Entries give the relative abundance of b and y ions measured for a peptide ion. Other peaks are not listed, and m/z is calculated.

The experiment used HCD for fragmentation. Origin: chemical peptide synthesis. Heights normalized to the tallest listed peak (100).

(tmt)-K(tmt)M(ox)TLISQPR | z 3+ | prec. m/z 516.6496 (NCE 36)
175.119:43 y1
272.172:29 y2
294.218:29 b1 2+
418.259:14 b3 2+
474.801:29 b4 2+
487.262:29 y4
531.343:14 b5 2+
574.859:14 b6 2+
600.346:57 y5
638.889:14 b7 2+
713.430:100 y6
814.478:29 y7

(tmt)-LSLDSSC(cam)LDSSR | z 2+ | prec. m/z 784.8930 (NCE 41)
175.119:51 y1
262.151:10 y2
343.254:29 b1
349.183:100 y3
430.286:29 b2
464.210:8 y4
543.370:11 b3
577.294:4 y5
658.397:52 b4
737.325:4 y6
745.429:13 b5
824.357:6 y7
832.461:13 b6
911.389:44 y8
992.492:9 b7
1026.416:8 y9
1105.576:2 b8
1139.500:3 y10
1220.603:6 b9
1226.532:11 y11

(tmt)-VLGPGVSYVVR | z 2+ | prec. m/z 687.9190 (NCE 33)
175.119:59 y1
274.187:5 y2
329.239:100 b1
373.256:2 y3
438.751:3 y8 2+
442.323:55 b2
499.344:31 b3
536.319:4 y4
623.351:7 y5
653.418:9 b5
722.420:2 y6
752.487:13 b6
779.441:3 y7
839.519:16 b7
876.494:25 y8
933.515:47 y9
1002.582:13 b8
1046.599:50 y10
1101.651:10 b9
1200.719:7 b10

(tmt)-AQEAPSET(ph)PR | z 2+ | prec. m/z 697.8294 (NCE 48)
175.119:63 y1
272.172:100 y2
301.207:32 b1
429.266:34 b2
558.308:66 b3
629.346:33 b4
726.398:2 b5
813.430:4 b6

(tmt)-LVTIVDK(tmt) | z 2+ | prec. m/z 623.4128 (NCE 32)
343.254:77 b1
376.276:100 y1
442.323:57 b2
491.303:26 y2
543.370:35 b3
590.371:41 y3
656.454:28 b4
703.455:22 y4
755.523:19 b5
804.503:65 y5
870.550:54 b6
903.571:54 y6

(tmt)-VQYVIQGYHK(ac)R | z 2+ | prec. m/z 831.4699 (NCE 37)
175.119:61 y1
329.239:100 b1
345.224:19 y2
457.297:87 b2
482.283:16 y3
603.325:2 y9 2+
620.361:67 b3
645.347:7 y4
659.361:4 b9 2+
702.368:23 y5
719.429:61 b4
744.414:4 b10 2+
830.427:17 y6
943.511:24 y7
960.572:14 b6
1017.593:21 b7
1042.579:18 y8
1180.656:12 b8
1205.643:21 y9
1317.715:7 b9
1333.701:27 y10
1487.821:6 b10

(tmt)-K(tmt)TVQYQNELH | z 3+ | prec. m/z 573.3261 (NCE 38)
156.077:100 y1
269.161:12 y2
294.218:2 b1 2+
344.742:6 b2 2+
394.276:10 b3 2+
458.305:29 b4 2+
539.837:14 b5 2+
587.428:2 b1
603.866:20 b6 2+
660.887:23 b7 2+
725.409:17 b8 2+
781.951:2 b9 2+
787.544:1 b3
915.603:2 b4
1078.666:1 b5

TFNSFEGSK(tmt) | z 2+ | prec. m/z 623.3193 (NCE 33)
249.123:34 b2
363.166:8 b3
376.276:22 y1
450.198:8 b4
463.308:20 y2
520.329:100 y3
649.372:89 y4
796.440:47 y5
883.472:39 y6
997.515:29 y7

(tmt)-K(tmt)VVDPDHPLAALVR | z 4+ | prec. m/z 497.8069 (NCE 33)
175.119:7 y1
274.187:1 y2
294.218:2 b1 2+
343.752:3 b2 2+
370.245:24 y7 2+
387.271:2 y3
393.286:4 b3 2+
417.248:11 b7 3+
438.774:5 y8 2+
449.599:2 b8 3+
450.800:100 b4 2+
458.309:10 y4
487.294:3 b9 3+
499.326:2 b5 2+
510.973:4 b10 3+
529.346:46 y5
534.652:3 b11 3+
544.814:9 y10 2+
556.839:86 b6 2+
587.428:1 b1
625.369:22 b7 2+
642.430:21 y6
739.482:28 y7
900.592:4 b4
1112.672:3 b6

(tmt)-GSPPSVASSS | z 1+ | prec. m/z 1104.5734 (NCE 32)
287.192:8 b1
374.224:41 b2
471.276:5 b3
634.304:8 y7
655.361:30 b5
731.357:100 y8
754.430:42 b6
818.389:5 y9
825.467:33 b7
912.499:24 b8
999.531:12 b9

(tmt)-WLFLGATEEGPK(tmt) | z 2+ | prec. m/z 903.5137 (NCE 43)
376.276:40 y1
416.250:100 b1
473.328:39 y2
529.334:71 b2
530.350:58 y3
659.393:23 y4
676.402:51 b3
788.435:7 y5
789.486:16 b4
846.508:18 b5
889.483:11 y6
917.545:9 b6
960.520:3 y7
1017.541:12 y8
1130.625:8 y9
1277.694:4 y10

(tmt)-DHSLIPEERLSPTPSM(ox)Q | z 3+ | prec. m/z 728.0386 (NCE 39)
147.076:58 y1
241.632:40 b2 2+
285.148:64 b3 2+
294.112:46 y2
341.690:21 b4 2+
345.197:95 b1
381.144:12 y3
398.232:3 b5 2+
478.197:34 y4
482.256:56 b2
569.288:100 b3
579.244:1 y5
653.851:18 b9 2+
682.372:84 b4
710.393:3 b10 2+
753.909:9 b11 2+
795.456:52 b5
802.436:3 b12 2+
852.960:11 b13 2+
945.002:4 b15 2+
1021.552:4 b7
1150.594:3 b8
1387.652:3 y12
1419.779:1 b10

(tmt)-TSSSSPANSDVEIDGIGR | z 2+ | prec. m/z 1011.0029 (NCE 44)
175.119:27 y1
232.140:9 y2
331.218:17 b1
345.224:3 y3
402.246:100 y4
418.250:12 b2
505.282:14 b3
517.273:5 y5
592.314:17 b4
630.357:8 y6
679.346:26 b5
759.400:2 y7
847.436:8 b7
858.468:16 y8
961.479:3 b8
973.495:1 y9
1060.527:2 y10
1163.538:9 b10
1342.660:2 y13

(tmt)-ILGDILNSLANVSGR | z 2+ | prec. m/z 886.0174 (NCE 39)
175.119:22 y1
319.172:16 y3
343.254:91 b1
418.241:13 y4
456.338:46 b2
513.360:17 b3
603.321:13 y6
628.387:100 b4
716.405:14 y7
741.471:41 b5
803.437:24 y8
854.555:36 b6
968.598:22 b7
1030.564:17 y10
1055.630:18 b8
1143.648:66 y11
1315.696:34 y13
1428.781:55 y14